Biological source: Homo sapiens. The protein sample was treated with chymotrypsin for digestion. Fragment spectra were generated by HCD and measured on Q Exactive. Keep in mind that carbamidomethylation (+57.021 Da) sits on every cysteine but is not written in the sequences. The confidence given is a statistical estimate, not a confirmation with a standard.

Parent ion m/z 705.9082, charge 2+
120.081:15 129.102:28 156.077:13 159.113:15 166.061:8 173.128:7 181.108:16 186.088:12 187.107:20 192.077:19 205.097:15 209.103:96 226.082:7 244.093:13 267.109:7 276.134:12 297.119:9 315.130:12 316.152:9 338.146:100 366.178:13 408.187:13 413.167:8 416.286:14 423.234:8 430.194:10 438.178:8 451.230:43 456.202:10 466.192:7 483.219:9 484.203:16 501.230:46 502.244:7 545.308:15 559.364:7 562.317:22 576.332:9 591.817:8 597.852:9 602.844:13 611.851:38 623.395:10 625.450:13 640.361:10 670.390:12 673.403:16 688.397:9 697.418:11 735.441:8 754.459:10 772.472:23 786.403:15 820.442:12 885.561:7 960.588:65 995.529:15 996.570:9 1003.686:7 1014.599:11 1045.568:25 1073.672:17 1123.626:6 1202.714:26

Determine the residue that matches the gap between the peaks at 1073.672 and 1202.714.
Here the gap is 129.042, a match for glutamate (E) with its residue mass of 129.043.

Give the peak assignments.
181.108 -> a2; 209.103 -> b2; 267.109 -> int(HE); 338.146 -> b3; 416.286 -> y4; 423.234 -> a4; 451.230 -> b4; 545.308 -> int(PKYGV); 562.317 -> b10++; 602.844 -> b11-H2O++; 611.851 -> b11++; 640.361 -> b12++; 670.390 -> y12++; 673.403 -> int(PKYGVK); 735.441 -> y7; 960.588 -> y9; 995.529 -> b9; 1073.672 -> y10; 1123.626 -> b10; 1202.714 -> y11

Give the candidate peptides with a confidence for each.
AHELPKYGVKVGL - 0.99

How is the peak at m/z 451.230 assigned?
At m/z 451.230: b4, corresponding to the first 4 residues (AHEL), charge 1+.

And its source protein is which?
Large ribosomal subunit protein uL18 (RPL5, P46777), residues 80 to 92.

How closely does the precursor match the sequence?
Theoretical m/z 705.9088; mass error -0.9 ppm.

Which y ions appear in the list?
y4, y7, y9, y10, y11 and y12.